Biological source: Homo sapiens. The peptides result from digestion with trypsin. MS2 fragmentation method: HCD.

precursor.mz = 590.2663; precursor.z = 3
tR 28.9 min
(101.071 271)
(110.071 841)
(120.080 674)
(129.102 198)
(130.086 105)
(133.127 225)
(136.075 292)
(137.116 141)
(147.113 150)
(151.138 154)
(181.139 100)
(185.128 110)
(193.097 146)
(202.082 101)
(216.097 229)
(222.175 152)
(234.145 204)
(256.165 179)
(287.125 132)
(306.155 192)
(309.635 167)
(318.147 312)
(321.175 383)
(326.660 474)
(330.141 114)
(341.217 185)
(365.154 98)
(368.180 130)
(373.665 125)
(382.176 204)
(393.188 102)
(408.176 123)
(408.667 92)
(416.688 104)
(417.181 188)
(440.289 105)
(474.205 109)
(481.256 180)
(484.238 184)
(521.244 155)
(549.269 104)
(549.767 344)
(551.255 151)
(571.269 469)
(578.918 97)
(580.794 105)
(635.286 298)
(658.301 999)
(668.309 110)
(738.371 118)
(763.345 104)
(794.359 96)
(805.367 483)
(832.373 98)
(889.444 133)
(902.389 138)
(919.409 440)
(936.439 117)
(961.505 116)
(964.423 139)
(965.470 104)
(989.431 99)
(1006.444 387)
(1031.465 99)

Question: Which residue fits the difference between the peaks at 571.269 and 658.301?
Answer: The residue mass of serine (S) is 87.032, which matches the gap of 87.032.

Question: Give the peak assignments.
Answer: 147.113 [y1]; 234.145 [y2]; 321.175 [y3]; 484.238 [y4]; 571.269 [y5]; 658.301 [y6]; 805.367 [y7]; 919.409 [y8]; 1006.444 [y9]; 306.155 [b3]; 393.188 [b4]; 521.244 [b5]; 635.286 [b6]; 318.147 [b6^2+]; 763.345 [b7]; 382.176 [b7^2+]; 964.423 [b9]; 129.102 [y1-H2O]; 130.086 [y1-NH3]; 902.389 [y8-NH3]; 309.635 [b6-NH3^2+]; 373.665 [b7-NH3^2+]; 832.373 [b8-H2O]; 416.688 [b8-H2O^2+]; 417.181 [b8-NH3^2+]; 474.205 [b9-NH3^2+]; 202.082 [SN internal]; 216.097 [SQ internal]; 330.141 [SQN internal]; 101.071 [imm Q]; 110.071 [imm H]; 120.080 [imm F]; 136.075 [imm Y]

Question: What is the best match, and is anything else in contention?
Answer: PAHSQNQSNFSSYSSK
Match confidence: confident, 99%

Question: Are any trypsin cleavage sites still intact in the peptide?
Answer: Zero.

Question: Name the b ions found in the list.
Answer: b3, b4, b5, b6, b7 and b9.

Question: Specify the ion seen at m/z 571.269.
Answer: At m/z 571.269 the ion is y5, which denotes the last 5 residues (SYSSK), charge 1+.